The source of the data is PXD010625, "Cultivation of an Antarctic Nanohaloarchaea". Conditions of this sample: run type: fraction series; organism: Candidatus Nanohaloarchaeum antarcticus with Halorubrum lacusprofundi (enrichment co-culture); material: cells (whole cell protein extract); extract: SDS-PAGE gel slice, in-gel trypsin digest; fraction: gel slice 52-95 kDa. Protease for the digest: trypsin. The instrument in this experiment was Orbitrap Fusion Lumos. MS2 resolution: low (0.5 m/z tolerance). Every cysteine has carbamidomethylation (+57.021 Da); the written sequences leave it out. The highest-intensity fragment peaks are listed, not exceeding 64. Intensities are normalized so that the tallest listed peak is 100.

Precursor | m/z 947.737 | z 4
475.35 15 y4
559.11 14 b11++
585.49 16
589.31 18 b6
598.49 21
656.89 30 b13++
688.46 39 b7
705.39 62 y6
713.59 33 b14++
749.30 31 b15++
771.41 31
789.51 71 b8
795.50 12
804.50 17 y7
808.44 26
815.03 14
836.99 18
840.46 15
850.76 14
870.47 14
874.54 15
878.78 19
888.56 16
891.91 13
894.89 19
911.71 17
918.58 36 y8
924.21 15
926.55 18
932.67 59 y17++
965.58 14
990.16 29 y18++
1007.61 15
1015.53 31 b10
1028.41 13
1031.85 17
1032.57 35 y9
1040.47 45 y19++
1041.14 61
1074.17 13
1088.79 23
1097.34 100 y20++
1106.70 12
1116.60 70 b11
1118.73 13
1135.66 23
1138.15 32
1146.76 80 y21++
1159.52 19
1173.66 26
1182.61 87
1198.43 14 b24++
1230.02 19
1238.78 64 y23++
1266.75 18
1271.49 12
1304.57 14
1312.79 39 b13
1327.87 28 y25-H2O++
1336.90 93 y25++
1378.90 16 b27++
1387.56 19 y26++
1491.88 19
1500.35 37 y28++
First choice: HGPLALVTPETPVLAVLTDGARADETMNNVTEAQTR [very strong]
Elemental formula: C161H267N47O56S | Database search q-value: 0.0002 | Precursor neutral mass: 3786.919 Da | Order not shown by the fragments: H1-L6, P9-E10, P12-V13, G20-D24, E25-M27, T31-E32, A33-R36